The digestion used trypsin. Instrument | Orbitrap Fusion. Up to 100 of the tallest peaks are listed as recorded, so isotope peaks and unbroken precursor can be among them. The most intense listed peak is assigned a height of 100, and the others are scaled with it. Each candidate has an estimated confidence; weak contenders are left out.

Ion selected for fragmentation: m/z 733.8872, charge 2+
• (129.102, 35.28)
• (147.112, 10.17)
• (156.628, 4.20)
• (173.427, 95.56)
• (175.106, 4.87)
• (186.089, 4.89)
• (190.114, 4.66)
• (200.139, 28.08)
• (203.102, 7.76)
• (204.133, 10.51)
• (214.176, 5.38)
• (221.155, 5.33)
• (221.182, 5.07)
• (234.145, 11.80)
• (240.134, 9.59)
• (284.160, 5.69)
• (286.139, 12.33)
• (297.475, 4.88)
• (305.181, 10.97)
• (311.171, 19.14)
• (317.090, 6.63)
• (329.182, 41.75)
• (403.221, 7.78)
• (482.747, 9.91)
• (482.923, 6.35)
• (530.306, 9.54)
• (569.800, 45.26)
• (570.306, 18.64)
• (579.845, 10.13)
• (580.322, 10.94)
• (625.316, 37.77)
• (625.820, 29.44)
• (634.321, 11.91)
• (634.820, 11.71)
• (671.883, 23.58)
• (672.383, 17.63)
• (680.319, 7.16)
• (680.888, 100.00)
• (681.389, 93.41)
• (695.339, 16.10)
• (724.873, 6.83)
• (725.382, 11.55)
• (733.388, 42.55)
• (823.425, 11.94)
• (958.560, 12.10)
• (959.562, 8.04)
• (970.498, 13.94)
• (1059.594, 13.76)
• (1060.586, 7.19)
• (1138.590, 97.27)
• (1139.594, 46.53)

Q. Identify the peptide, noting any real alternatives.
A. AKEPAFKDQFTGK 0.99

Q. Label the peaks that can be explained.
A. 129.102: y1-H2O, 147.112: y1, 200.139: b2, 204.133: y2, 305.181: y3, 311.171: b3-H2O, 329.182: b3, 403.221: y7-H2O^2, 569.800: y10^2, 570.306: y10^2 13C, 625.316: y11-H2O^2, 625.820: y11-H2O^2 13C, 634.321: y11^2, 634.820: y11^2 13C, 695.339: y6, 724.873: p-H2O^2, 725.382: p-NH3^2, 823.425: y7, 970.498: y8, 1138.590: y10, 1139.594: y10 13C

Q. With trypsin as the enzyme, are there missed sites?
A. The enzyme failed to cut after K2 and K7, giving a count of 2.

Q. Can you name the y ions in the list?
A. y1, y2, y3, y6, y7, y8, y10 and y11.